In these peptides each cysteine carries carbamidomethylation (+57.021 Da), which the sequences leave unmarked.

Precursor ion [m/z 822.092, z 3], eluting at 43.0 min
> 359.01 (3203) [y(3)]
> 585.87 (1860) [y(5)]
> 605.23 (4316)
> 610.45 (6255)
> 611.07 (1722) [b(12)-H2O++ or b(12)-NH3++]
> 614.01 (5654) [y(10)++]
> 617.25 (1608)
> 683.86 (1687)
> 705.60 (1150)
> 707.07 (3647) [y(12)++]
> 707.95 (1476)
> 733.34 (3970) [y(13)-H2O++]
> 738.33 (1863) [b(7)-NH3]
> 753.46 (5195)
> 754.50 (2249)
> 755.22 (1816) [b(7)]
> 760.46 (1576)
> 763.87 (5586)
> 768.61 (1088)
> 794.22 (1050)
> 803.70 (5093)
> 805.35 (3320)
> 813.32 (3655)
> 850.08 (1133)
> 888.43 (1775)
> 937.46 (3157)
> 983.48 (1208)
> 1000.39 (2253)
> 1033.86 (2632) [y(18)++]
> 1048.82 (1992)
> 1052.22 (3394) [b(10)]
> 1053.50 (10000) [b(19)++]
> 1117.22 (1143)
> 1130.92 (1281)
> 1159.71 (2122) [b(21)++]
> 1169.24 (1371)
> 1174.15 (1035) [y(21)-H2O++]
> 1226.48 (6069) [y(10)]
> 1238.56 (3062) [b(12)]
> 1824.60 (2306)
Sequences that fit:
1) VANLPIM[Oxidation]PEASVPDEIWQVDPK, 0.90
Monoisotopic mass: 2463.2356 Da | Protein match: Putative pyruvate, phosphate dikinase regulatory protein (C8U37_10937, A0A2T5IKC6) | Protein's organism: Trichococcus patagoniensis | Neutral mass: 2463.254 Da | Order not fixed by the main ion series: V1-L4, P5-M7, P8-A10, S11-V12, P13-W17, Q18-V19, D20-P21

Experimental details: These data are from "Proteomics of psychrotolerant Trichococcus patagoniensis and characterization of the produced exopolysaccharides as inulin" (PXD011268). Sample source (organism): Trichococcus patagoniensis. Sample details: strain: DSM 18806T; material: cells; treatment: growth at 30 °C; extract: French press lysate, in-gel tryptic digest; fraction: gel slice c. The proteins were cleaved with trypsin. Instrument = LTQ Orbitrap; fragmentation = CID. Low-resolution MS/MS; allow 0.5 m/z on fragment masses.